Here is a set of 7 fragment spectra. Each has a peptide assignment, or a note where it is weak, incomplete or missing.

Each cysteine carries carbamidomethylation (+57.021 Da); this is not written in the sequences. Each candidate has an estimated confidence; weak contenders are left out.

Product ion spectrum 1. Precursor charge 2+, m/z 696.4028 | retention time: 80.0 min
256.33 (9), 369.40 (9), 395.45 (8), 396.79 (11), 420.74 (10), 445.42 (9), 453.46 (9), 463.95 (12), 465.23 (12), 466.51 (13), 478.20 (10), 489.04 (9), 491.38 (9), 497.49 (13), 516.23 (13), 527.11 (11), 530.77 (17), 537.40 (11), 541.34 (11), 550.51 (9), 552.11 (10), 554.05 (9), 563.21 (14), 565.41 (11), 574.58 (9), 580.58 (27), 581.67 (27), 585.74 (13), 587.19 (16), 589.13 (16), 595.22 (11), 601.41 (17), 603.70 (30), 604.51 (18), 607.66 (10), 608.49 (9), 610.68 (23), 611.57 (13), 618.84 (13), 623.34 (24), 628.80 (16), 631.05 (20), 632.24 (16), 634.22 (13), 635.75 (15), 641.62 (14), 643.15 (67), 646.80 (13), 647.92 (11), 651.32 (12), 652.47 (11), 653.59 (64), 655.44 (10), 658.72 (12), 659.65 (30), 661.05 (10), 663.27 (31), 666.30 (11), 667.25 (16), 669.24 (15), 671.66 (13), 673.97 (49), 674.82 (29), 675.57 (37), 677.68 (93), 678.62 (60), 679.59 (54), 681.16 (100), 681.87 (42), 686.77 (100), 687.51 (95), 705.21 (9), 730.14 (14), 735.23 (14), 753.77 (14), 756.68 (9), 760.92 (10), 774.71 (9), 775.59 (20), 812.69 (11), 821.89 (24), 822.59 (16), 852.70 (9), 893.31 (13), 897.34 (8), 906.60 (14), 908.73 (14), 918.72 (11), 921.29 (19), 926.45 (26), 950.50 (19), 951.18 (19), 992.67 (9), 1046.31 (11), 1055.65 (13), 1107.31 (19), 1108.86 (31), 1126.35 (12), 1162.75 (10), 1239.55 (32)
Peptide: ALVSAQWVAEALK(+6) (likely)
Ions assigned: 537.40: y5; 661.05: y12++; 687.51: p-H2O++; 822.59: y7; 926.45: b9; 950.50: y8; 1055.65: b10; 1108.86: y10; 1239.55: b12

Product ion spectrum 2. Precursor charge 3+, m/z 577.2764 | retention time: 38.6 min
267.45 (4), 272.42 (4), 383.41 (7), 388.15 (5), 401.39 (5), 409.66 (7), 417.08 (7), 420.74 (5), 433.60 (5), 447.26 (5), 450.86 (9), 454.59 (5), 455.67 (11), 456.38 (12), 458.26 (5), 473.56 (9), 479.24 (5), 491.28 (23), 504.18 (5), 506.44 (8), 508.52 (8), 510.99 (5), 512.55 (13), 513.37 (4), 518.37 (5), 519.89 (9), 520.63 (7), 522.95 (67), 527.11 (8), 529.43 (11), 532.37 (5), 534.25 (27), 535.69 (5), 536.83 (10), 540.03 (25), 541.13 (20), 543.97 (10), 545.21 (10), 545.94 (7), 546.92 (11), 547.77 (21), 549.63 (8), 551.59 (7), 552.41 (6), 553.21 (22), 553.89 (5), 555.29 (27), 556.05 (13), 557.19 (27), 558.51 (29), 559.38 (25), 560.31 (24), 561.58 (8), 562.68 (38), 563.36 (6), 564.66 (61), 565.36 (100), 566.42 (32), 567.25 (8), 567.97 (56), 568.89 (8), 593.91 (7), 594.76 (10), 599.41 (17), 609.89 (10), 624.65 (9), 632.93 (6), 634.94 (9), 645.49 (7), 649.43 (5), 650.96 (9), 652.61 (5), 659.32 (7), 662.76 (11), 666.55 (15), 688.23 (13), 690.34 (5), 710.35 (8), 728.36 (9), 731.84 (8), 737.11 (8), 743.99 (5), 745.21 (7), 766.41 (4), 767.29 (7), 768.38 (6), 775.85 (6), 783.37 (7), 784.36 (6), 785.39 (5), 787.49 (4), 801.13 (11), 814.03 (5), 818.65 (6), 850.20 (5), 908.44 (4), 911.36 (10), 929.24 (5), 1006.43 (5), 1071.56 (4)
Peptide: THSTSSSIGSGESPFSR(+6) (near certain)
Ions assigned: 473.56: b10++; 565.36: y11++; 599.41: y5; 609.89: b13++; 688.23: b7; 728.36: y6

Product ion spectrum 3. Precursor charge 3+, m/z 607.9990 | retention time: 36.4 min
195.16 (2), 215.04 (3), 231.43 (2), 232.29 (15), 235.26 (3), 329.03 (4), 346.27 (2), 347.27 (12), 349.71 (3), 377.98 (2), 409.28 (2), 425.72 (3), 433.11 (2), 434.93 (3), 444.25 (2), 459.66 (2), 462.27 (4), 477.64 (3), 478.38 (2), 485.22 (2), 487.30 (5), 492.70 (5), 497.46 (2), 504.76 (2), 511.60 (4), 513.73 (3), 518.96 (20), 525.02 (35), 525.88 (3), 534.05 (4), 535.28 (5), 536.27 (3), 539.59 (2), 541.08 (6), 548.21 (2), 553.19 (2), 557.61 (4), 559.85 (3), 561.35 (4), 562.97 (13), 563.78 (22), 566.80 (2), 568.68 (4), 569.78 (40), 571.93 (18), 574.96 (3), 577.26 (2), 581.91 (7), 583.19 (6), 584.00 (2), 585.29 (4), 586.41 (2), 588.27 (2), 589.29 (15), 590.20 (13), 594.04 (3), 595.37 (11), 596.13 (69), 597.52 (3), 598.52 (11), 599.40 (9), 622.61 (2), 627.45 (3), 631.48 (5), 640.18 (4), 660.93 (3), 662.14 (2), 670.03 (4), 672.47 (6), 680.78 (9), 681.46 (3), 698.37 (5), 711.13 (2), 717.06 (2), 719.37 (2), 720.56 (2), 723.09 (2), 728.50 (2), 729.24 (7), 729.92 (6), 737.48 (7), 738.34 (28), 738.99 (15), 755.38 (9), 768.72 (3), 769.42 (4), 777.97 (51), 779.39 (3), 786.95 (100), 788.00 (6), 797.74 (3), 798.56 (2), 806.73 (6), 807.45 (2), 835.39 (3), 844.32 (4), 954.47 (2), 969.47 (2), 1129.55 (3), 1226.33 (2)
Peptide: DK(+6)PHVNVGTIGHVDHGK(+6) (near certain)
Ions assigned: 347.27: y3 or b3; 434.93: y8++; 462.27: y4; 525.02: y15+++; 561.35: y5; 562.97: b11++; 563.78: y11++ or y16-H2O+++; 569.78: y16+++; 631.48: b12++; 670.03: y13++; 680.78: b13++; 698.37: y6; 755.38: y7; 777.97: y15-H2O++; 786.95: y15++; 954.47: b9; 969.47: y9

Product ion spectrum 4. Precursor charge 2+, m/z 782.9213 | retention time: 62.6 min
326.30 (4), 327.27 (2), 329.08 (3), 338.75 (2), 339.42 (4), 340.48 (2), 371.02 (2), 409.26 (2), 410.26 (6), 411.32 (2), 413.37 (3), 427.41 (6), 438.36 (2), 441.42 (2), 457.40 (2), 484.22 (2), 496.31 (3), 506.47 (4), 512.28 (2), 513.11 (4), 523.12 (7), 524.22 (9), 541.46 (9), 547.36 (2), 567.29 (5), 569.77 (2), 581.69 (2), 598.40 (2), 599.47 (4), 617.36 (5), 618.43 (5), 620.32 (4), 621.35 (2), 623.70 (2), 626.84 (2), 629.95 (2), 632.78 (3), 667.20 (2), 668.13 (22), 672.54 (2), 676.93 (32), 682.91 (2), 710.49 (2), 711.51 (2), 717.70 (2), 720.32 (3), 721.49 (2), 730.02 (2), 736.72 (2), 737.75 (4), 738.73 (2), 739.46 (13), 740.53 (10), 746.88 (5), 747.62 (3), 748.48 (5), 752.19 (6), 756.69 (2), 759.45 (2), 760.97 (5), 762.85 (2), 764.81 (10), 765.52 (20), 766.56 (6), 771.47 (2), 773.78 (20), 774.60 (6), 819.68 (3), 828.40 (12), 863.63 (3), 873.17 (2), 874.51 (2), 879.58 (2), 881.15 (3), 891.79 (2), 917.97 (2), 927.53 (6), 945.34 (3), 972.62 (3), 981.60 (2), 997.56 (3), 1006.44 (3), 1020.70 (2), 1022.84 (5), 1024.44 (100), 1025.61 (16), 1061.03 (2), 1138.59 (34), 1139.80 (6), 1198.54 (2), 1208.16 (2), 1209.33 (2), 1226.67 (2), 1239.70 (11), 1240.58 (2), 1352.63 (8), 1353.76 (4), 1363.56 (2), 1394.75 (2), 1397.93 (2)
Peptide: IVLTNPVCTEVGEK(+6) (near certain)
Ions assigned: 326.30: b3; 339.42: y3; 427.41: b4; 438.36: y4; 524.22: b5-NH3; 541.46: b5; 567.29: y5; 668.13: y12-H2O++ or y6; 676.93: y12++; 773.78: p-H2O++; 828.40: y7; 879.58: b8-H2O; 927.53: y8; 981.60: b9-NH3; 1006.44: y9-H2O; 1024.44: y9; 1025.61: y9 iso1; 1138.59: y10; 1226.67: b11; 1239.70: y11; 1240.58: y11 iso1; 1352.63: y12; 1353.76: y12 iso1

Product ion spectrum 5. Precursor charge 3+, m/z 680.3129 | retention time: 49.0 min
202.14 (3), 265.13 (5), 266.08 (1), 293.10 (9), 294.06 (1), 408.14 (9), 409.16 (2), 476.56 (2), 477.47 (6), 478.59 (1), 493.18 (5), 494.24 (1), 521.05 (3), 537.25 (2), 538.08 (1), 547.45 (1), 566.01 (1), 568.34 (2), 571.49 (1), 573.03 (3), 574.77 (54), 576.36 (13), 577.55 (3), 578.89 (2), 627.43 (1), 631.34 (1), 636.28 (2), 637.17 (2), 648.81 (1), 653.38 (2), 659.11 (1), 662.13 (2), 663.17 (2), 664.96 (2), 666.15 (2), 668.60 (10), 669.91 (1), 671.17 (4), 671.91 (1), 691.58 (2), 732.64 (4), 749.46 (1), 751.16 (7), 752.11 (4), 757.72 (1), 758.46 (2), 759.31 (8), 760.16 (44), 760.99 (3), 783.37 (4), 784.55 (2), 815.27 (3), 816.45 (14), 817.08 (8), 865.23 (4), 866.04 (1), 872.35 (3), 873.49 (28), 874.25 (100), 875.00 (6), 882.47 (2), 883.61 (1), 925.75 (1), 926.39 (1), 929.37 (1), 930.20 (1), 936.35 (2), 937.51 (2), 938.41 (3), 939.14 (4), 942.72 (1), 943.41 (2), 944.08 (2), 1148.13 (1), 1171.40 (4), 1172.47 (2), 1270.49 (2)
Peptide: YEDICPSTHNMDVPNIK(+6) (near certain)
Ions assigned: 265.13: a2; 293.10: b2; 408.14: b3; 409.16: b3 iso1; 493.18: a4; 537.25: y9++; 576.36: y5; 577.55: y5 iso1; 760.16: y13++; 816.45: y14++; 874.25: y15++; 936.35: y8; 937.51: y8 iso1; 944.08: b16++

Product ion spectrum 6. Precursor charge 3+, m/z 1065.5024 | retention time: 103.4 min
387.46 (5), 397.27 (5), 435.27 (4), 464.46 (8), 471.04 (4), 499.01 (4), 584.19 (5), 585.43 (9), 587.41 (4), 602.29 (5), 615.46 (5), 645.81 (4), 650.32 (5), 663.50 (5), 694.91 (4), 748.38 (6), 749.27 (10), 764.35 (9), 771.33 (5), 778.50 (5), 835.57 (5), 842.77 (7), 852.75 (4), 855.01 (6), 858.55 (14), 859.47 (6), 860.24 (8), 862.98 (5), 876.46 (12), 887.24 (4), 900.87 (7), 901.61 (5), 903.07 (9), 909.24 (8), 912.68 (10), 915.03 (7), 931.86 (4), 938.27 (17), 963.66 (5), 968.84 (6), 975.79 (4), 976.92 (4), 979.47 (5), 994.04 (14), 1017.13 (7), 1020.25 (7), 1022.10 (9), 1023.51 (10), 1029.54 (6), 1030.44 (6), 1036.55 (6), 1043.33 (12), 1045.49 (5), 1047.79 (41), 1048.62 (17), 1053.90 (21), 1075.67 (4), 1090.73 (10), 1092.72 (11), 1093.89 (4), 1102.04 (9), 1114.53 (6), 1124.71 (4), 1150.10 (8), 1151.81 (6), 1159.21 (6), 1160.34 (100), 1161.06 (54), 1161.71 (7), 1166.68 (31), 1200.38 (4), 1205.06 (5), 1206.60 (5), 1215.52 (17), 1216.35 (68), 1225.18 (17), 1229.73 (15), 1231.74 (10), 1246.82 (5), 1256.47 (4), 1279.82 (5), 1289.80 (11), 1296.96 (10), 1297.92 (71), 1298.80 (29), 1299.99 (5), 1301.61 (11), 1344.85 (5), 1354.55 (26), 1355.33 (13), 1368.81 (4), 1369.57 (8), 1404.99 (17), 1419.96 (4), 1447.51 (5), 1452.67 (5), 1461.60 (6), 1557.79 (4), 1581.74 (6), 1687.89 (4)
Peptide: CPETLFQPSFIGMESAGIHETTYNSIMK(+6) (near certain)
Ions assigned: 397.27: y3; 748.38: b6; 858.55: b7-H2O; 862.98: b15++; 876.46: b7; 938.27: y17++; 963.66: y8; 1043.33: b19-H2O++; 1092.72: y9; 1093.89: y9 iso1; 1160.34: y21++; 1166.68: b21++; 1229.73: y10; 1297.92: y23++; 1354.55: y24++; 1404.99: y25++; 1557.79: y14

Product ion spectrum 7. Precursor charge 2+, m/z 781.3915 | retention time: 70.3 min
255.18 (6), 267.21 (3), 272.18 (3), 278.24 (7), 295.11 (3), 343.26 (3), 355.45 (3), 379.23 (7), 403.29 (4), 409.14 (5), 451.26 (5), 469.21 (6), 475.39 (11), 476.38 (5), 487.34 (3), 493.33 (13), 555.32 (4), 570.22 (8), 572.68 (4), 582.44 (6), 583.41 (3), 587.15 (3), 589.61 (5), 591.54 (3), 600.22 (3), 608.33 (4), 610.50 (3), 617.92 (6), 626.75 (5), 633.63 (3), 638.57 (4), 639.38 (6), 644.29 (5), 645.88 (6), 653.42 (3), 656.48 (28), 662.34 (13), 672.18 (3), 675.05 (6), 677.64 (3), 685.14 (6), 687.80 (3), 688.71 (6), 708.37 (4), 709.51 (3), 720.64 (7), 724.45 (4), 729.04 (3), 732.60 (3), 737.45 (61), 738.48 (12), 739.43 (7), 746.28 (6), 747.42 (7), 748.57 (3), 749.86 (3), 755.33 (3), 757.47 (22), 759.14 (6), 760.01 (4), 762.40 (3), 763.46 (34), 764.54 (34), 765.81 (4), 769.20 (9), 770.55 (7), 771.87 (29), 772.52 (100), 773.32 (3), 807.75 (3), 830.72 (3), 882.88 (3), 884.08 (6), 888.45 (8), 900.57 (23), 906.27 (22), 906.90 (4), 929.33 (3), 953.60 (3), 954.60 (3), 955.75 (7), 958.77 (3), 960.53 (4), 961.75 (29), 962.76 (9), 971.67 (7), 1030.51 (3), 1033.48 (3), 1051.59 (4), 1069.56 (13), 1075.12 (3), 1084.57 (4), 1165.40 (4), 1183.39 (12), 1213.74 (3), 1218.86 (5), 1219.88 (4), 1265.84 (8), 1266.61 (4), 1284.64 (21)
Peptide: GSFGELALMYNTPR(+6) (near certain)
Ions assigned: 278.24: y2; 379.23: y3; 475.39: y4-H2O; 493.33: y4; 639.38: y5-NH3; 644.29: b7-H2O; 656.48: y5; 662.34: b7; 757.47: b8-H2O; 772.52: p-H2O++; 888.45: b9-H2O; 900.57: y7; 906.27: b9; 953.60: y8-H2O; 971.67: y8; 1051.59: b10-H2O; 1069.56: b10; 1084.57: y9; 1183.39: b11; 1213.74: y10; 1284.64: b12

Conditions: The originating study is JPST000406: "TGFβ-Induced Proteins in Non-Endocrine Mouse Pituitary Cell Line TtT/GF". The sample material stems from Mus musculus. The study asks which proteins are induced by TGFβ in the mouse pituitary cell line TtT/GF, which has folliculostellate and pericyte-like properties. SILAC was used: vehicle-treated cells in light medium were mixed with heavy-labelled cells treated with TGFβ or with the TGFβ receptor I inhibitor SB431542, in three experiments, with fractionated samples measured twice. The proteins were cleaved with trypsin. MS instrument: LTQ Orbitrap. Expect fragment mass errors of up to 0.5 m/z.